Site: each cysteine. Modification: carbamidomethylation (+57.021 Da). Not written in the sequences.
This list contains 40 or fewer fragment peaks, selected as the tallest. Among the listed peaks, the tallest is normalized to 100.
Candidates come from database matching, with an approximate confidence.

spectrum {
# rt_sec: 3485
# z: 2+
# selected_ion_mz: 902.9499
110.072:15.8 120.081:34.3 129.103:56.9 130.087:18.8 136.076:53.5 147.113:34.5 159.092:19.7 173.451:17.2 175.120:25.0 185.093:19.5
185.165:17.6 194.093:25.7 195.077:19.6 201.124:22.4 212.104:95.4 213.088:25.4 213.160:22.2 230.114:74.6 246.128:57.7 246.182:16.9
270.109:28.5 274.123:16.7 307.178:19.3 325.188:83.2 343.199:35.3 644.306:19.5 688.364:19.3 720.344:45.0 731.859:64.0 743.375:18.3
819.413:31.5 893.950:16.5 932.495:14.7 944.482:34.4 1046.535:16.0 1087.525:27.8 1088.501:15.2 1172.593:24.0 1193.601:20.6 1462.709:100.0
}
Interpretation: QTIPGDFNLVTEDEVK - 99%
Chemical formula: C79H125N19O29; Theoretical neutral mass: 1803.8891 Da; Cleavages seen: 9 of 15; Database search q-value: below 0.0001; Observed mass: 1803.885 Da; Residues whose order the peaks leave open: Q1-T2, P4-D6, T11-E14
Identified fragments: y1 = 147.113 | y2 = 246.182 | y6 = 720.344 | y7 = 819.413 | y8 = 932.495 | y9 = 1046.535 | y10 = 1193.601 | y13 = 1462.709 | y13++ = 731.859 | b2 = 230.114 | b3 = 343.199 | y1-H2O = 129.103 | y1-NH3 = 130.087 | b2-H2O = 212.104 | b2-NH3 = 213.088 | b3-H2O = 325.188 | parent-H2O++ = 893.950 | internal LV-CO = 185.165 | internal VT = 201.124 | internal LV = 213.160 | internal PGD = 270.109 | internal PGDFNL = 644.306 | imm. F = 120.081

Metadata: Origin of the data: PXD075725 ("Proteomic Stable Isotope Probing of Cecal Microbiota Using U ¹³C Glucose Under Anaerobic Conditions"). Sample details: organism: mouse cecal microbiota; treatment: 100% U-13C glucose labelling; medium: deoxygenated M9 medium with 0.3 g/L sodium thioglycolate; setting: anaerobic incubation. The sample was digested using trypsin. How were the spectra acquired? On Orbitrap Fusion Lumos, using HCD.